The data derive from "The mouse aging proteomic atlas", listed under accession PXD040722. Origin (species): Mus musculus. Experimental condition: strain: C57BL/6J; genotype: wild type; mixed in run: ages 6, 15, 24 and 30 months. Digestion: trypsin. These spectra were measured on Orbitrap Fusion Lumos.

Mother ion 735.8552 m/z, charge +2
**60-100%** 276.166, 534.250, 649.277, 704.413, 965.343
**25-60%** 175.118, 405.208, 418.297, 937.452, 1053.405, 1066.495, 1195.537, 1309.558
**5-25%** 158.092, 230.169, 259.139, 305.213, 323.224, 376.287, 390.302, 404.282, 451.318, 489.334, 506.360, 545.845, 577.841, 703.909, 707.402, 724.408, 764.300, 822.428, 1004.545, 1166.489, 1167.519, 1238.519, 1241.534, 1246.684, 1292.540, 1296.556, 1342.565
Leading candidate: (+304.21)-IAW(+31.99)DDEETR (confidence 90%)
Monoisotopic mass: 1469.6959 Da
Intensity explained: 69%
Cleavages seen: 8 of 8
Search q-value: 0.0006
Protein: Propionyl-CoA carboxylase alpha chain, mitochondrial (Pcca, Q91ZA3)
Location: 227-235
Organism: Mus musculus
Observed mass: 1469.696 Da
Peaks accounted for:
158.092,y1-17
175.118,y1
259.139,y2-17
276.166,y2
305.213,tag ion
390.302,a1
405.208,y3
418.297,b1
489.334,b2
534.250,y4
649.277,y5
707.402,b3
764.300,y6
822.428,b4
937.452,b5
965.343,y7-17
1053.405,y8
1066.495,b6
1195.537,b7